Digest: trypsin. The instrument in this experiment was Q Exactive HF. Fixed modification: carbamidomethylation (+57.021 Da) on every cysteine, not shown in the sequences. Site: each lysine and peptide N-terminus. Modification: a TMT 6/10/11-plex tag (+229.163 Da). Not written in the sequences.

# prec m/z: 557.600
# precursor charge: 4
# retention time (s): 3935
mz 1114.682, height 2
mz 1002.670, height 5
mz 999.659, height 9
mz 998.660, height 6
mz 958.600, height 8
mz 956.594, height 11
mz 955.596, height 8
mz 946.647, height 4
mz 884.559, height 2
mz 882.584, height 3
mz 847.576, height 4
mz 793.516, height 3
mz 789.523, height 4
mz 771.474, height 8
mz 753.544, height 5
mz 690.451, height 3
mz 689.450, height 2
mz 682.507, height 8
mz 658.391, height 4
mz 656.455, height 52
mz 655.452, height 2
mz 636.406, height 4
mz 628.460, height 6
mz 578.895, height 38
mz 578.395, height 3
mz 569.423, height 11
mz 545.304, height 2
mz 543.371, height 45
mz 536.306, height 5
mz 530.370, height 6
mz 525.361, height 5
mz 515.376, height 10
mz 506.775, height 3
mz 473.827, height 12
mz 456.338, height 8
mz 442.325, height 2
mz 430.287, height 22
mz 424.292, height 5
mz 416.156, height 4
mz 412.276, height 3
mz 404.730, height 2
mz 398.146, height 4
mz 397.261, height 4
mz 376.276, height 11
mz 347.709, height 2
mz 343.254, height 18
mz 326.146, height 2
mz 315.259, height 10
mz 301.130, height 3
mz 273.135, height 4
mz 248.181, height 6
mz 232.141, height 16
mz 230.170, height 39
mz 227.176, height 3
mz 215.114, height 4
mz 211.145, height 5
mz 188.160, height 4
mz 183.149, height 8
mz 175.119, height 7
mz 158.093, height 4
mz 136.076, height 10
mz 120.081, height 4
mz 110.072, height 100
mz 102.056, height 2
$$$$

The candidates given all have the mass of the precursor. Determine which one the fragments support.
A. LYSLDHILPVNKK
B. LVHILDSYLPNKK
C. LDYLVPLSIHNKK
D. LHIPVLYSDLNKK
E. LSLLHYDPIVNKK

E. Series b and y, matched ions: 8 for A, 5 for B, 4 for C, 6 for D and 15 for E.

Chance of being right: 0.99
Ions assigned: 110.072 = H immonium | 136.076 = Y immonium | 183.149 = internal-PI-CO | 211.145 = internal-PI | 227.176 = internal-LL | 230.170 = intact tag | 273.135 = internal-HY-CO | 301.130 = internal-HY | 315.259 = a1 | 343.254 = b1 | 376.276 = y1 | 397.261 = b5++ | 412.276 = b2-H2O | 416.156 = internal-HYD | 424.292 = y3++ | 430.287 = b2 | 473.827 = y4++ | 515.376 = a3 | 525.361 = b3-H2O | 530.370 = y5++ | 536.306 = b7++ | 543.371 = b3 | 578.895 = y6++ | 628.460 = a4 | 636.406 = y7++ | 656.455 = b4 | 793.516 = b5 | 847.576 = y3 | 946.647 = y4
Probably mixed in: IILLAEGR (2+), giving 175.119 = y1 | 232.141 = y2 | 456.338 = b2 | 545.304 = y5 | 569.423 = b3 | 658.391 = y6 | 682.507 = b4 | 753.544 = b5 | 771.474 = y7 | 882.584 = b6